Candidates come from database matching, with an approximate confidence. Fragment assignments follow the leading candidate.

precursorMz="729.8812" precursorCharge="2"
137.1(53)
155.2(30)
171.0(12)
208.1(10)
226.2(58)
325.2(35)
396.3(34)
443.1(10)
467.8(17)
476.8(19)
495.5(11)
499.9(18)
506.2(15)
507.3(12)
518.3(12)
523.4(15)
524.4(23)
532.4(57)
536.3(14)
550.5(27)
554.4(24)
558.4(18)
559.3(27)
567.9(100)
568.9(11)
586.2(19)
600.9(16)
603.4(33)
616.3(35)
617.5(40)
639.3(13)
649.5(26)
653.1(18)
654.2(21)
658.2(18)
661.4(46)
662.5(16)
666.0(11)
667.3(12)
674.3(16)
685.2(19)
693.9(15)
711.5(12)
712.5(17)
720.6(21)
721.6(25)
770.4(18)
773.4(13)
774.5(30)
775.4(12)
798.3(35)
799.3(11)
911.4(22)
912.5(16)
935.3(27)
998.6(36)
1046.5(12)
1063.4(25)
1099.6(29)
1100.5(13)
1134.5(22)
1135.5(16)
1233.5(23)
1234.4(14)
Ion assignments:
155.2,y1 +K[Label:13C(6)15N(2)]
226.2,y2 +A
325.2,y3 +V
396.3,y4 +A
524.4,y5 +Q
661.4,y6 +H
774.5,y7 +L
911.4,y8 +H
998.6,y9 +S
499.9,y9 2+
1099.6,y10 +T
550.5,y10 2+
600.9,y11 2+ +T
685.2,b7
798.3,b8 +L
935.3,b9 +H
1063.4,b10 +Q
532.4,b10 2+
1134.5,b11 +A
567.9,b11 2+
1233.5,b12 +V
617.5,b12 2+
137.1,y1-H2O
208.1,y2-H2O
443.1,b5-H2O
667.3,b7-H2O
1046.5,b10-NH3
770.4,a8
662.5,y6 isotope
775.4,y7 isotope
799.3,b8 isotope
912.5,y8 isotope
1100.5,y10 isotope
1135.5,b11 isotope
1234.4,b12 isotope
Proposed peptides: {"GSNTTSHLHQAVAK[Label:13C(6)15N(2)]": "99%"}
Modifications: a heavy SILAC label on K14; Theoretical neutral mass: 1457.7466 Da; Error: +0.8 ppm; Explained intensity: 65%; Protein match: Cytochrome b-c1 complex subunit 2, mitochondrial (UQCRC2, P22695); Organism: Homo sapiens; Observed mass: 1457.748 Da; Order taken from the database: G1-N3

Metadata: Species sampled: Homo sapiens. What were the spectra measured on? Orbitrap Fusion. Expect fragment mass errors of up to 0.5 m/z.